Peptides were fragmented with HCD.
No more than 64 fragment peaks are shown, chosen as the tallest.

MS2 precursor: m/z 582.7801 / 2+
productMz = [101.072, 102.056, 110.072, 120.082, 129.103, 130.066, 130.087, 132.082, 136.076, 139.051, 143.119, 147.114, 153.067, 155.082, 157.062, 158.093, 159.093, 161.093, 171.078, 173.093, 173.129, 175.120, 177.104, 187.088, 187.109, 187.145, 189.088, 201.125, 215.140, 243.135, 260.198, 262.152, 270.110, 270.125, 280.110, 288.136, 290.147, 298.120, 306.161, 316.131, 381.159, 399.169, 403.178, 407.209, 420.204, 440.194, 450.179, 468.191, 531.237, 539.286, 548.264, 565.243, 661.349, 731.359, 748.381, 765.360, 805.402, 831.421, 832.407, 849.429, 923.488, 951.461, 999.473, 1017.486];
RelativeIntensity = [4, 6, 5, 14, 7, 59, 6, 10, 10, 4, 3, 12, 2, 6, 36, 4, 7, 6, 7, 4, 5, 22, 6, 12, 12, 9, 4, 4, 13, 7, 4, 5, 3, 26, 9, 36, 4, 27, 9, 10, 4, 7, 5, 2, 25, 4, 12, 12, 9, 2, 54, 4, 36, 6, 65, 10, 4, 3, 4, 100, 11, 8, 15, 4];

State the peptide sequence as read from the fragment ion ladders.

The precursor has m/z 582.7801 and charge 2+, which gives a neutral mass of 1163.546 Da.

The y series is read from the C-terminus and starts from water plus a proton (19.018):
y1 175.120: +156.102 = R
y2 306.161: +131.041 = M
y3 420.204: +114.043 = N
y4 548.264: +128.060 = Q
y5 661.349: +113.085 = L/I
y6 748.381: +87.032 = S
y7 849.429: +101.048 = T
What remains between the final y ion and the whole peptide (MH+)? 315.12 = possibly E + W

Together the steps give <gap 315.12>TSLQNMR, with each open stretch written as its mass. Each L may be isoleucine.

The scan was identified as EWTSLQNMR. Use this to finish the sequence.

Gap 315.12 -> EW (315.122)
Whole peptide: calculated 1163.539 Da, measured 1163.546.

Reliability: 99%
Fragment ions: 101.072 [imm. Q]; 102.056 [a1]; 158.093 [y1-NH3]; 159.093 [imm. W]; 161.093 [internal-TS-CO]; 171.078 [internal-TS-H2O]; 173.129 [internal-SL-CO]; 175.120 [y1]; 189.088 [internal-TS]; 201.125 [internal-SL]; 288.136 [a2]; 298.120 [b2-H2O]; 306.161 [y2]; 316.131 [b2]; 399.169 [b3-H2O]; 403.178 [y3-NH3]; 420.204 [y3]; 531.237 [y4-NH3]; 548.264 [y4]; 661.349 [y5]; 731.359 [y6-NH3]; 748.381 [y6]; 831.421 [y7-H2O]; 832.407 [y7-NH3]; 849.429 [y7]